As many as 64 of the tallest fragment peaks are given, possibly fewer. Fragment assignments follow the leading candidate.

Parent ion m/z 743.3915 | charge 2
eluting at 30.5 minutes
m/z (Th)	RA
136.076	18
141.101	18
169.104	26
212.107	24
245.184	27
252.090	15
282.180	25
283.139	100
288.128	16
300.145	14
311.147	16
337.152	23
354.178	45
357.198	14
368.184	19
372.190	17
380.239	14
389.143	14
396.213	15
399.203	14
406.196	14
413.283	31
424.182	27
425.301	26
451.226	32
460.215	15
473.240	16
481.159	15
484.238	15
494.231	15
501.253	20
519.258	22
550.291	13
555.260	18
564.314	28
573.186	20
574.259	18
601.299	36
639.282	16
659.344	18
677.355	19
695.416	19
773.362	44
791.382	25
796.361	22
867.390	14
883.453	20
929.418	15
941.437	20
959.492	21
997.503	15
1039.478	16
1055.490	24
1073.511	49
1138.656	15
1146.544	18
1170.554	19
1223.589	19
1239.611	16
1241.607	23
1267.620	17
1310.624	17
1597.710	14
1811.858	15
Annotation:
283.139: b3-H2O
1073.511: b11
354.178: b4-H2O
773.362: b8-H2O
413.283: y4
245.184: y2
791.382: b8
1055.490: b11-H2O
1241.607: b13
519.258: b5
941.437: b10-H2O
501.253: b5-H2O
1170.554: b12
1223.589: b13-H2O
695.416: y7
372.190: b4
Ranked matches:
#1 AQTAFSANPANPAIL: probable
Error: +4.1 ppm; Explained intensity: 36%; Backbone bonds with an ion: 6 of 14; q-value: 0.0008; Measured neutral mass: 1484.768 Da; Residues whose order the peaks leave open: A1-A4, S6-N8, P9-N11

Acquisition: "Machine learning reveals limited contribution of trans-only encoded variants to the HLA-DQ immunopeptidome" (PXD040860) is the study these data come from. Species: Homo sapiens. Recorded for this sample: run type: fraction series; strain: IHW09043; material: HLA-homozygous B lymphoblastoid cells; medium: RPMI with 15% fetal bovine serum and sodium pyruvate; extract: HLA-DQ-bound peptides (SPVL3 antibody affinity eluate); fraction: RP-HPLC fraction 22. No digest: the peptides were measured without adding a protease. Acquired on TripleTOF 5600.